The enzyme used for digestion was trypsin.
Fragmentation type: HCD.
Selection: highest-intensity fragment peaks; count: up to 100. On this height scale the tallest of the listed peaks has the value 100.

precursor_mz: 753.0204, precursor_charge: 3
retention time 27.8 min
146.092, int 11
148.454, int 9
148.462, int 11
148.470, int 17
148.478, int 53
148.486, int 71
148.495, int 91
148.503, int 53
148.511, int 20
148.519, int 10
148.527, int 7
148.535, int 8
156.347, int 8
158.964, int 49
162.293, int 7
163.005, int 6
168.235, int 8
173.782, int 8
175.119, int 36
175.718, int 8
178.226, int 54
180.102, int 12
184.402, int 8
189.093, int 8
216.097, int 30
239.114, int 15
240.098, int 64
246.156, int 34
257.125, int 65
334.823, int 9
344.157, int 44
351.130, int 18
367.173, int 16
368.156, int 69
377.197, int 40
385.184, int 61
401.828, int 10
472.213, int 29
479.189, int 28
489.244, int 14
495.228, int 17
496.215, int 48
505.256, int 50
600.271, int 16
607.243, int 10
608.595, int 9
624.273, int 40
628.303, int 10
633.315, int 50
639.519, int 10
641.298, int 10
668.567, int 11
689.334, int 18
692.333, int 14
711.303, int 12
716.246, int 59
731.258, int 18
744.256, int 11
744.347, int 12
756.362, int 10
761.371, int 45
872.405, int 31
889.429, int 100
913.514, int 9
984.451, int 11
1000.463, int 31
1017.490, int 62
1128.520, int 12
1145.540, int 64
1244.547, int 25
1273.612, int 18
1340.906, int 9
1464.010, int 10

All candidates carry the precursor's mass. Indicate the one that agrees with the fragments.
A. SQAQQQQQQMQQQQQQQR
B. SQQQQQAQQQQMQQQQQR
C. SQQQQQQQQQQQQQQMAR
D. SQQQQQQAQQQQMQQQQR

Selected: C, SQQQQQQQQQQQQQQMAR. b and y ions matched: 2 for A, 5 for B, 15 for C and 5 for D.

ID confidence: near certain, 99%
Fragment matches:
175.119,y1
216.097,b2
246.156,y2
344.157,b3
377.197,y3
385.184,internal QQQ
472.213,b4
505.256,y4
600.271,b5
633.315,y5
711.303,b6-17
744.347,y6-17
761.371,y6
872.405,y7-17
889.429,y7
984.451,b8
1000.463,y8-17
1017.490,y8
1128.520,y9-17
1145.540,y9
1273.612,y10